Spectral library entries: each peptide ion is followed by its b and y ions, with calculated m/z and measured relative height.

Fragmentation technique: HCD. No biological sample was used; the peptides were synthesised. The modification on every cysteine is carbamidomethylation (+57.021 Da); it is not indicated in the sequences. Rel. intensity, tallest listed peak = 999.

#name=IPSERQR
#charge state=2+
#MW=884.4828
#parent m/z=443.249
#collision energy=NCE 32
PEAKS
175.119: 170 = y1, 211.144: 20 = b2, 303.178: 50 = y2, 386.707: 999 = y6++,
427.219: 20 = b4, 459.279: 50 = y3, 583.320: 30 = b5, 675.353: 70 = y5,
711.378: 30 = b6, 772.406: 170 = y6
$$$$

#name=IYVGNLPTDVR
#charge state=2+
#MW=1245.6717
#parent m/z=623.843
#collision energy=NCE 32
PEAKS
175.119: 110 = y1, 274.187: 889 = y2, 277.155: 949 = b2, 294.161: 20 = y5++,
376.223: 40 = b3, 389.214: 20 = y3, 433.245: 20 = b4, 485.769: 10 = y9++,
490.262: 30 = y4, 547.287: 60 = b5, 587.315: 999 = y5, 660.372: 30 = b6,
700.399: 160 = y6, 814.442: 170 = y7, 871.463: 889 = y8, 970.532: 799 = y9,
1133.595: 90 = y10
$$$$

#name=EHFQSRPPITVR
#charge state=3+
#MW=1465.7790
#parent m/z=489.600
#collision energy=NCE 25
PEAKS
175.119: 30 = y1, 267.109: 200 = b2, 341.716: 40 = y6++, 393.188: 30 = b6++,
414.177: 40 = b3, 419.767: 30 = y7++, 463.283: 160 = y8++, 527.312: 300 = y9++,
585.372: 10 = y5, 600.846: 999 = y10++, 669.375: 10 = y11++, 682.425: 70 = y6
$$$$

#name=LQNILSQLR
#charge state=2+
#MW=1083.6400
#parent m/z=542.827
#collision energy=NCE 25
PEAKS
175.119: 40 = y1, 242.150: 609 = b2, 288.203: 40 = y2, 356.193: 270 = b3,
416.262: 50 = y3, 469.277: 160 = b4, 486.285: 110 = y8++, 503.294: 330 = y4,
582.361: 40 = b5, 616.378: 619 = y5, 729.462: 160 = y6, 843.505: 999 = y7,
971.563: 20 = y8
$$$$

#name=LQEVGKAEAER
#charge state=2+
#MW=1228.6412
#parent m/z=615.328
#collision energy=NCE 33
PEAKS
175.119: 240 = y1, 242.150: 789 = b2, 371.193: 529 = b3, 375.199: 140 = y3,
380.701: 60 = y7++, 430.235: 100 = y8++, 470.261: 50 = b4, 494.757: 220 = y9++,
504.241: 110 = y4, 527.282: 20 = b5, 558.786: 280 = y10++, 575.278: 340 = y5,
703.373: 150 = y6, 760.395: 999 = y7, 859.463: 539 = y8, 926.494: 20 = b9,
988.506: 949 = y9
$$$$

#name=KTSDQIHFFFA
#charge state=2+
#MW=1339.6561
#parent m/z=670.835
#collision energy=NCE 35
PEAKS
230.150: 50 = b2, 237.123: 330 = y2, 384.192: 30 = y3, 405.709: 999 = b7++,
432.209: 110 = b4, 479.243: 440 = b8++, 552.777: 160 = b9++, 560.267: 30 = b5,
626.311: 30 = b10++, 668.319: 90 = y5, 673.352: 230 = b6, 810.410: 210 = b7,
957.479: 80 = b8, 1104.547: 30 = b9, 1111.521: 30 = y9, 1212.568: 30 = y10
$$$$